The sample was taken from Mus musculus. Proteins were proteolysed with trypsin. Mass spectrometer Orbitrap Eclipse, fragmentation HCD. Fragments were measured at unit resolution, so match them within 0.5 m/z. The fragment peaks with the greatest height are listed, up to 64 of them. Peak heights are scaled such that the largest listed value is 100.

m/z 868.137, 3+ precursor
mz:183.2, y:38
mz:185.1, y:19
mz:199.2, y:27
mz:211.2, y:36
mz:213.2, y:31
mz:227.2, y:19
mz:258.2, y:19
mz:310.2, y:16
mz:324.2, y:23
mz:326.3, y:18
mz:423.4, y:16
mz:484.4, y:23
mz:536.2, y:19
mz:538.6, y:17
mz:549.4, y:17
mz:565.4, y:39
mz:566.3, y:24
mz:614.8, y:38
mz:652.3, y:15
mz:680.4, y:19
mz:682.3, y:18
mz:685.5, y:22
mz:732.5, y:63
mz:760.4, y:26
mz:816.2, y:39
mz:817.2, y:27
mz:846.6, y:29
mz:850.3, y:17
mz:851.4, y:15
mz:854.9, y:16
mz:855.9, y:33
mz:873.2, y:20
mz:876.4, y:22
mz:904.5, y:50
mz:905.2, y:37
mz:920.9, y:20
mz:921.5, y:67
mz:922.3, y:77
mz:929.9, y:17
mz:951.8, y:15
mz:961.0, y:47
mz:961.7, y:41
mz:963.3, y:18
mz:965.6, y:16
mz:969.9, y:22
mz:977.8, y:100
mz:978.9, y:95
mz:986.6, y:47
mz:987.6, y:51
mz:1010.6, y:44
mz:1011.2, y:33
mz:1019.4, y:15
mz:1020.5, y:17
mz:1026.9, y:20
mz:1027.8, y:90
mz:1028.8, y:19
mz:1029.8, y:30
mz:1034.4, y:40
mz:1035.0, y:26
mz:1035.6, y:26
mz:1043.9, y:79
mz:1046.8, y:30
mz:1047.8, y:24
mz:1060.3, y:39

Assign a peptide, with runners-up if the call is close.
LLQEVVLGMC(+57.02)YLHSLNPPLLHR
Probability correct: 0.99

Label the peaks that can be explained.
y6 = 732.5, y15 2+ = 904.5, y16 2+ = 961.0, y17 2+ = 1010.6, y18 2+ = 1060.3, y3 2+ = 213.2, y9 = 1046.8, y7 = 846.6, a2 = 199.2, y9 13C = 1047.8, b4 = 484.4, y14 2+ = 876.4, b2 = 227.2, b6 = 682.3, b9-H2O = 965.6

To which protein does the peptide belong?
Receptor-interacting serine/threonine-protein kinase 3 (Ripk3, Q9QZL0), residues 121 to 142.